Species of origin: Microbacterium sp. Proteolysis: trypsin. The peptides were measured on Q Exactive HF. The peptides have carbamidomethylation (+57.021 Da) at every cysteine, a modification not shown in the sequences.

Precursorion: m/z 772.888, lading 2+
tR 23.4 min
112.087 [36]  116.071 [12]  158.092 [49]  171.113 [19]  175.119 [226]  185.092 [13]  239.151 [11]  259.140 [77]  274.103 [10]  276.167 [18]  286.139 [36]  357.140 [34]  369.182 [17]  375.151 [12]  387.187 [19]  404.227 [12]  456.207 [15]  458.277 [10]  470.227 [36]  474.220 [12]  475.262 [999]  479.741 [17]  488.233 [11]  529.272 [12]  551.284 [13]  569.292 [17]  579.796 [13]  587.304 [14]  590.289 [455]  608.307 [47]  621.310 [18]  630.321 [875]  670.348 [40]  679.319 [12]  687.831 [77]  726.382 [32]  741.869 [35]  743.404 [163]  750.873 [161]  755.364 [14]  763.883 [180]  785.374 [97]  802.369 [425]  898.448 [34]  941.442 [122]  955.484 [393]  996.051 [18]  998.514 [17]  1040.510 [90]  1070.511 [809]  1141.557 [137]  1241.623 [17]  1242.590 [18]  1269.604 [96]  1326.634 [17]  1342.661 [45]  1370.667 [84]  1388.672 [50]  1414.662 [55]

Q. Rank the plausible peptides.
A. IGDTTVRPDDAQTR (confidence 99%)

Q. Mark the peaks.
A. 112.087: imm(R-NH3), 158.092: y1-NH3+, 171.113: b2+, 175.119: y1+, 259.140: y2-NH3+, 274.103: internal GDT, 276.167: y2+, 286.139: b3+, 375.151: internal GDTT, 387.187: b4+, 404.227: y3+, 470.227: b5-H2O+, 475.262: y4+, 479.741: y8++, 488.233: b5+, 529.272: y9++, 569.292: b6-H2O+, 579.796: y10++, 587.304: b6+, 590.289: y5+, 621.310: y11-H2O++, 630.321: y11++, 679.319: y12-NH3++, 687.831: y12++, 726.382: b7-NH3+, 743.404: b7+, 763.883: prec-H2O++, 802.369: y7+, 941.442: y8-NH3+, 955.484: b9+, 1040.510: y9-NH3+, 1070.511: b10+, 1141.557: b11+, 1241.623: y11-H2O+, 1269.604: b12+, 1414.662: y13-NH3+

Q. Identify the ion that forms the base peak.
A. That's y4+ at m/z 475.262, in other words the last 4 residues (AQTR), charge 1+.

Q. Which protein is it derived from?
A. 50S ribosomal protein L30 (rpmD, A0ACD4B4B2, Microbacterium maritypicum), residues 32 to 45.

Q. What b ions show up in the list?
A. b2, b3, b4, b5, b6, b7, b9, b10, b11 and b12.